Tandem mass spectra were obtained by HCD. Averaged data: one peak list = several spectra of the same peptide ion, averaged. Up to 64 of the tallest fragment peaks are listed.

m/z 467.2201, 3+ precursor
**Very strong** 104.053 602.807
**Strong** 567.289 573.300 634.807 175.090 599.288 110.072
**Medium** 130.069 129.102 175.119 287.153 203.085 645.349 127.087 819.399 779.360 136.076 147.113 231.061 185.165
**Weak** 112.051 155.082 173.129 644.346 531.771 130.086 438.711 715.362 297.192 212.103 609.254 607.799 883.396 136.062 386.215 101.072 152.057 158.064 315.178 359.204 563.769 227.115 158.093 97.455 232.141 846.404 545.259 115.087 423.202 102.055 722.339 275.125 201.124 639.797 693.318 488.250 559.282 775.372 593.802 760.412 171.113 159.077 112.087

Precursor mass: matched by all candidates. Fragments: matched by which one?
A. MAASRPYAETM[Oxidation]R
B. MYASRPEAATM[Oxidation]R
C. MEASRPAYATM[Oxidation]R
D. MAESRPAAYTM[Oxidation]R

Answer A: MAASRPYAETM[Oxidation]R. Counting the matched b and y ions gives 8 for A, 4 for B, 4 for C and 6 for D.

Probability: 0.99
Fragment ions:
| m/z | ion |
|---|---|
| 102.06 | E immonium |
| 104.05 | M immonium |
| 112.09 | R-17 immonium |
| 136.08 | Y immonium |
| 158.09 | y1-17 |
| 175.09 | a2 |
| 175.12 | y1 |
| 203.09 | b2 |
| 212.10 | y3^2 |
| 315.18 | internal ASR |
| 359.20 | y3-64 |
| 386.22 | internal AASR |
| 423.20 | y3 |
| 488.25 | y4-64 |
| 531.77 | y9-64^2 |
| 559.28 | y5-64 |
| 563.77 | y9^2 |
| 567.29 | y10-64^2 |
| 599.29 | y10^2 |
| 602.81 | y11-64^2 |
| 634.81 | y11^2 |
| 722.34 | y6-64 |
| 819.40 | y7-64 |
| 883.40 | y7 |